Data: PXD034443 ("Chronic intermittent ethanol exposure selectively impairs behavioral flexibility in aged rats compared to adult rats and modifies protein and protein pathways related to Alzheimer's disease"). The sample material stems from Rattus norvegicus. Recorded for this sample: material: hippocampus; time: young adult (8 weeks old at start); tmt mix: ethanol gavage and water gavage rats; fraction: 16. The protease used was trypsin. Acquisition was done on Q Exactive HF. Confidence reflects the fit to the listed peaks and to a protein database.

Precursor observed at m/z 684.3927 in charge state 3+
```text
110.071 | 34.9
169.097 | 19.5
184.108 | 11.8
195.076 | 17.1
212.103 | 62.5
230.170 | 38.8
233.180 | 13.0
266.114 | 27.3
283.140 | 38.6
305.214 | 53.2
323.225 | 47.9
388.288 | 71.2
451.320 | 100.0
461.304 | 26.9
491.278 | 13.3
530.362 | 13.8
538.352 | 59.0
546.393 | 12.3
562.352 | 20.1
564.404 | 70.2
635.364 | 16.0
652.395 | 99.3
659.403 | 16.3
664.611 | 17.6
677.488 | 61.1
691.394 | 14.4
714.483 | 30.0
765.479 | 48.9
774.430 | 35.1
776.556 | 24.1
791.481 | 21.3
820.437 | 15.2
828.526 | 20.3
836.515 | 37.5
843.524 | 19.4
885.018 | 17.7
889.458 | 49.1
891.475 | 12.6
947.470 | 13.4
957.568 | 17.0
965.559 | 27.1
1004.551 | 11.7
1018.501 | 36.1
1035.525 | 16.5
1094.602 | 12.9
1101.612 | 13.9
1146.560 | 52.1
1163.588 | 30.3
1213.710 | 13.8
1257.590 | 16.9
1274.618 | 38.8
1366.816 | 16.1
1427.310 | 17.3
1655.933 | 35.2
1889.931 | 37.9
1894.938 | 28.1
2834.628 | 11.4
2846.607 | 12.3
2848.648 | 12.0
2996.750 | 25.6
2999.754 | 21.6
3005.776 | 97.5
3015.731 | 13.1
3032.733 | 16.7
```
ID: NPALK[+304.2071]EEEALNSK[+304.2071]
Reliability: very high, 99%
Other candidates: nothing close
Observed mass: 2050.156 Da; Order not shown by the fragments: N1-P2
Marked peaks:
451.320  y1
652.395  y3
212.103  b2
538.352  y2
305.214  whole tag
765.479  y4
283.140  b3
836.515  y5
1655.933  y9
714.483  int PALK[+304.2071]
266.114  b3-NH3
965.559  y6
828.526  b5
843.524  int PALK[+304.2071]E
885.018  y10²⁺
195.076  b2-NH3
957.568  b6
635.364  y3-NH3
820.437  int K[+304.2071]EEE
691.394  int K[+304.2071]EE
1094.602  y7
184.108  a2